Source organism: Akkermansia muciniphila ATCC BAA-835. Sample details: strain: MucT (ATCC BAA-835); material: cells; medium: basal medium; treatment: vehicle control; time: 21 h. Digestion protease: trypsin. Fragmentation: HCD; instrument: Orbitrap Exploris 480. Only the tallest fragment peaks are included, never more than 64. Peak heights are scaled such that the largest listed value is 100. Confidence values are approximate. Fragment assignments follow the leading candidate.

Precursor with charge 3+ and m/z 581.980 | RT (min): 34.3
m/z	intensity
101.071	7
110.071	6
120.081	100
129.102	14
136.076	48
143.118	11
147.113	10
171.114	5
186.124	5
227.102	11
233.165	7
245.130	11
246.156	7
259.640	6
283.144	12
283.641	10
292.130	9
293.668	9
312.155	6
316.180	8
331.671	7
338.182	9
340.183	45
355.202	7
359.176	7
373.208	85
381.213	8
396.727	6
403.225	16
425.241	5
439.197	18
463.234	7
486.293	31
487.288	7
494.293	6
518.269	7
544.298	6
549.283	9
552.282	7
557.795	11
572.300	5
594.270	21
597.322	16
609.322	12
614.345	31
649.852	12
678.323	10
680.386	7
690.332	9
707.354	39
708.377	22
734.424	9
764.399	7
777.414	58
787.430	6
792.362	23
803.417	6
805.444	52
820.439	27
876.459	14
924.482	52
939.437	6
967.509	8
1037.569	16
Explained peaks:
- 147.113: y1
- 373.208: y3
- 486.293: y4
- 614.345: y5
- 777.414: y6
- 924.482: y7
- 1037.569: y8
- 463.234: b4
- 594.270: b5
- 707.354: b6
- 820.439: b7
- 967.509: b8
- 129.102: y1-H2O
- 355.202: y3-H2O
- 597.322: y5-NH3
- 690.332: b6-NH3
- 803.417: b7-NH3
- 186.124: internal-GK
- 227.102: internal-PE
- 245.130: internal-ML
- 292.130: internal-YQ
- 359.176: internal-NML
- 439.197: internal-FYQ
- 552.282: internal-LFYQ
- 101.071: Imm-Q
- 120.081: Imm-F
- 136.076: Imm-Y
Candidate sequences: {"YGKNMLLFYQLPEK": "high, 90%"}
PTMs: none; Molecular formula: C83H126N18O21S; Backbone bonds with an ion: 9 of 13; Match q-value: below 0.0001; Protein: Methyltransferase (Amuc_0475, B2UNU3); Species: Akkermansia muciniphila; Observed mass: 1742.918 Da
Likely interfering peptide: IHSPNENFPVDLFSK/3 at m/z 581.96, with b3 338.182, y3 381.213, y4 494.293, y5 609.322, b6 678.323, b7 792.362, y7 805.444, b8 939.437